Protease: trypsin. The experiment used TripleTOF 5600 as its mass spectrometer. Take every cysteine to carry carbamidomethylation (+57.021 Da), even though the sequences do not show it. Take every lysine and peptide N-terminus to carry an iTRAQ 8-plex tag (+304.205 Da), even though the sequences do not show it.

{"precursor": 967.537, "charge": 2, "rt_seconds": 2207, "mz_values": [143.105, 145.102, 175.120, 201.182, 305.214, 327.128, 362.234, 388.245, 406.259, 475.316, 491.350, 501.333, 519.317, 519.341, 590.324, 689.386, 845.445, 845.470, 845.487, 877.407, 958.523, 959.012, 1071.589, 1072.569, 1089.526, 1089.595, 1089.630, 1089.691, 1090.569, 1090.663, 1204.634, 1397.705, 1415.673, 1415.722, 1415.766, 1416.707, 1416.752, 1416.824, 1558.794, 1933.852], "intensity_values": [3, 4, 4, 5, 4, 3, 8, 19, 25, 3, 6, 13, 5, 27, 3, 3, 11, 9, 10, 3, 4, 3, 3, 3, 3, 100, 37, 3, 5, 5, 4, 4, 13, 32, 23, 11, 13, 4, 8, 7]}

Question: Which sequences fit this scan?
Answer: TIPNDPGFVVTLSNR
Est. probability: 99%

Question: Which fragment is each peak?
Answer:
175.120: y1
305.214: cleaved tag
327.128: internal PND
406.259: b1
491.350: a2
501.333: b2-H2O
519.341: b2
590.324: y5
689.386: y6
845.470: b5
958.523: precursor-H2O++
959.012: precursor-NH3++
1071.589: y10-H2O
1072.569: y10-NH3
1089.595: y10
1204.634: y11
1397.705: y13-H2O
1415.722: y13

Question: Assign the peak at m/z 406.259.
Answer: The peak at m/z 406.259 belongs to b1, i.e. the first residue (T), charge 1+.

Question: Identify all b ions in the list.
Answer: b1, b2 and b5.

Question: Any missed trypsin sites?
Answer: No missed cleavages.

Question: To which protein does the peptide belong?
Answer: Ubiquitin carboxyl-terminal hydrolase 7 (USP7, A0ABI7WNU8), residues 807 to 821.